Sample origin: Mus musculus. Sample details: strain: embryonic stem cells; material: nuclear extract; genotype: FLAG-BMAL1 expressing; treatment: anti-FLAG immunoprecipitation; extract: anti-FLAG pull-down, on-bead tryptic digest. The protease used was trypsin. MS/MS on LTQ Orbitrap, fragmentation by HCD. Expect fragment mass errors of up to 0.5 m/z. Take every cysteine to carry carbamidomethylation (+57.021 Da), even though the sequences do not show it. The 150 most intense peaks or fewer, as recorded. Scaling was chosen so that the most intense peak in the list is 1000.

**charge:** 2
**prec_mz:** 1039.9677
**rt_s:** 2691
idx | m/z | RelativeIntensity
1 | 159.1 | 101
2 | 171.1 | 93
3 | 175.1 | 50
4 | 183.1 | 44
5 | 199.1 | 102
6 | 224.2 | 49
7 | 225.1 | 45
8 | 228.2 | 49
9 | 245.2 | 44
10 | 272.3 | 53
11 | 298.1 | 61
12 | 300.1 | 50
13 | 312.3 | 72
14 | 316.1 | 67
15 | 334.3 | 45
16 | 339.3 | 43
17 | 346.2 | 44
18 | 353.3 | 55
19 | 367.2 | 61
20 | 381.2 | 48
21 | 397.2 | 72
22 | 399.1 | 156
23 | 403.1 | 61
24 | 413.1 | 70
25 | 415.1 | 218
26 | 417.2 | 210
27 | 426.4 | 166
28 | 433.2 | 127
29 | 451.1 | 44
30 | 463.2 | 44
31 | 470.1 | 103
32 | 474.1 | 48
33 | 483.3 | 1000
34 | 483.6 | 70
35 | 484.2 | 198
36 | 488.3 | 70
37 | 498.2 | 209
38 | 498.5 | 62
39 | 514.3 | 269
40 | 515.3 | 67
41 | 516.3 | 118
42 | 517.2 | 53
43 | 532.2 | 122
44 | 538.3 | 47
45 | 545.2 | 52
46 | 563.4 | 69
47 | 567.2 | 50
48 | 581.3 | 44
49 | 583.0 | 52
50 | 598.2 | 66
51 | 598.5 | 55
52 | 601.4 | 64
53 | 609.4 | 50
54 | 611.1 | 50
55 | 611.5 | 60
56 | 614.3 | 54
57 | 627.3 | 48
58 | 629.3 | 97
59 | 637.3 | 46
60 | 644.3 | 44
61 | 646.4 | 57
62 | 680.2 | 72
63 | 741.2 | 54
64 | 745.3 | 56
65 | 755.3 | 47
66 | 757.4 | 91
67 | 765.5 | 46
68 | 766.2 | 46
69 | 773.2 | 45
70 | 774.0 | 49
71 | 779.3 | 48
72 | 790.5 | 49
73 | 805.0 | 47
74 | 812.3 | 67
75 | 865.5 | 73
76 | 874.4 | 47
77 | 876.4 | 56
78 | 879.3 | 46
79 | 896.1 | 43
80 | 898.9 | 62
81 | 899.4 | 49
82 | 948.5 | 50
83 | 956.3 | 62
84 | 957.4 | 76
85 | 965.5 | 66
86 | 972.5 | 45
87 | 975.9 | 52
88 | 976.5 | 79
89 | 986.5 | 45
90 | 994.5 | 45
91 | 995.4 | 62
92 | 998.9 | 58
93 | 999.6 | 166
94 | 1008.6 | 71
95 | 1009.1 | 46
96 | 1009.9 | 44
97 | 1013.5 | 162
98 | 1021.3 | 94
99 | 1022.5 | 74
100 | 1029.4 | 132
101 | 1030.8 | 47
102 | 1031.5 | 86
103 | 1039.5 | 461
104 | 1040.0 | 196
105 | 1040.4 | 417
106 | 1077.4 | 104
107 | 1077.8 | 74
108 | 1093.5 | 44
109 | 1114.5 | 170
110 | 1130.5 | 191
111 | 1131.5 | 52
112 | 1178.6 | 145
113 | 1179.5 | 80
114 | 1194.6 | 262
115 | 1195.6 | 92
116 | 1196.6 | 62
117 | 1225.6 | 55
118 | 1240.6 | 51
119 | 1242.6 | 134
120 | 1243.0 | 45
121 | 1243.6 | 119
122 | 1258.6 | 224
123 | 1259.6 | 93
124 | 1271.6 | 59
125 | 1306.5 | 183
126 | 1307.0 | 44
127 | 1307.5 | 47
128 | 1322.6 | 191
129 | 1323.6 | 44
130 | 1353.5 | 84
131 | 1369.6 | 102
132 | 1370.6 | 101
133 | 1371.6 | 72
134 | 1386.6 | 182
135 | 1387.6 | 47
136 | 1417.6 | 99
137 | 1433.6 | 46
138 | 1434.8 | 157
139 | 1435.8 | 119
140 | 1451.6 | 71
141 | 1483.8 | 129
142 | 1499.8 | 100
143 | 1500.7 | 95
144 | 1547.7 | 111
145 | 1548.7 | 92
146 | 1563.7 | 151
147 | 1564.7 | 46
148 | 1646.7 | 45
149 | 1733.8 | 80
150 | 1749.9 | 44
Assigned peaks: 175.1 y1 +R, 272.3 y2 +P, 426.4 y4 +PG, 483.3 y5 +G, 598.5 y6 +D, 876.4 y8 +MM[Oxidation], 1077.4 y11 +GGS, 1178.6 y12 +T, 1306.5 y13 +Q, 1434.8 y14 +Q, 1547.7 y15 +L, 1646.7 y16 +V, 199.1 b2 +TP, 346.2 b3 +M[Oxidation], 433.2 b4 +S, 532.2 b5 +V, 312.3 y3-NH3, 1417.6 y14-NH3, 415.1 b4-H2O, 514.3 b5-H2O, 627.3 b6-H2O, 171.1 a2, 515.3 b5-H2O+i, 1179.5 y12+i, 1435.8 y14+i, 1548.7 y15+i
Leading candidate: TPM[Oxidation]SVLQQTGGSMM[Oxidation]DGPGPR 80%; TPM[Oxidation]SVLQQTGGSM[Oxidation]MDGPGPR 15%
Localization is not certain.
Protein match: Serine/arginine repetitive matrix protein 2 (Srrm2, Q8BTI8); Species: Mus musculus